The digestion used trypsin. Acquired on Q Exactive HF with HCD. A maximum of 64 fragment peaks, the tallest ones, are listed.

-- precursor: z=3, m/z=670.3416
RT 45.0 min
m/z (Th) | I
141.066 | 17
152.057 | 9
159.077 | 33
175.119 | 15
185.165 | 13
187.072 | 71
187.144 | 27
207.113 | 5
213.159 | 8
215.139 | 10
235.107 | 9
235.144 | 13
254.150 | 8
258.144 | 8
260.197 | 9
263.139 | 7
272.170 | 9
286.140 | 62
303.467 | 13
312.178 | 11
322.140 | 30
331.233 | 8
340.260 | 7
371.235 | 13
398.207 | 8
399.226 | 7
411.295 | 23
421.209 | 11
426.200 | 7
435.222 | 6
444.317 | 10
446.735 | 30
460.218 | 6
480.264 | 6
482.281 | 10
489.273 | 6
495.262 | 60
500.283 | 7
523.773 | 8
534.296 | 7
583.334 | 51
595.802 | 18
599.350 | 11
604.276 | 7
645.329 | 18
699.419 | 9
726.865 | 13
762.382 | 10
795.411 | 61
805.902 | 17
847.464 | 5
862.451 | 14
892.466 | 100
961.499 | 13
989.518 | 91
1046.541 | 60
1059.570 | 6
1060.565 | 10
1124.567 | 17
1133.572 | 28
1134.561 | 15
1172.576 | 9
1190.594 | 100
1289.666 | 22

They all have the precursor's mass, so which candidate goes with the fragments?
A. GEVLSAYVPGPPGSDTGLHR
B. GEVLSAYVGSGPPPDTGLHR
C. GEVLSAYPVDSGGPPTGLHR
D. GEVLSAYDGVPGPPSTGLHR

Final answer: B, GEVLSAYVGSGPPPDTGLHR.

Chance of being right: 0.99
Labelled peaks: y1 175.119, y2 312.178, y4 482.281, y5 583.334, y7 795.411, y7^2 398.207, y8 892.466, y8^2 446.735, y9 989.518, y9^2 495.262, y10 1046.541, y10^2 523.773, y11 1133.572, y12 1190.594, y12^2 595.802, y13 1289.666, y13^2 645.329, y14^2 726.865, y15^2 762.382, y16^2 805.902, y17^2 862.451, b2 187.072, b3 286.140, b4 399.226, y12-H2O 1172.576, a2 159.077, a3 258.144, int VL-CO 185.165, int AY-CO 207.113, int VL 213.159, int AY 235.107, int YV-CO 235.144, int YV 263.139, int SAY 322.140, int SAYV 421.209, int LSAY 435.222